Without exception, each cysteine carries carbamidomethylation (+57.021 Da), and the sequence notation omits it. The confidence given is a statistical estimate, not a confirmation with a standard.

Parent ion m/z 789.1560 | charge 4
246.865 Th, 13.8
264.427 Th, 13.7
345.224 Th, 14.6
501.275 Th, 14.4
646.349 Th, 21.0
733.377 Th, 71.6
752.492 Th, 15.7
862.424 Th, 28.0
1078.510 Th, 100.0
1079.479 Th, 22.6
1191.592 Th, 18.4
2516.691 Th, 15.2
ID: VVTSGGVSAGIDAALYMVSALISEESATEVAR (60%)
What each peak is:
y3 345.224
b6 501.275
y6 646.349
y7 733.377
y8 862.424
y10 1078.510
y11 1191.592

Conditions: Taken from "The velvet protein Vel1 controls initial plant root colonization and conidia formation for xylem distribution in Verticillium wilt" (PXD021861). Species sampled: Verticillium dahliae JR2. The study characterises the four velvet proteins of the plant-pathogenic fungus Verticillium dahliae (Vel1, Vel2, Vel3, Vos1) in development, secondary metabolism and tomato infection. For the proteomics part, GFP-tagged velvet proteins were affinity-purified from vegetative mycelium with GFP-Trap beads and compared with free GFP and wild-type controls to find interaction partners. The sample: strain: JR2; material: mycelium; medium: potato dextrose medium; time: 72 h growth; extract: GFP-Trap affinity pull-down. Digestion was done with trypsin. Instrument for these spectra: Q Exactive HF. The software merged each recognised isotope cluster into one peak at charge 1.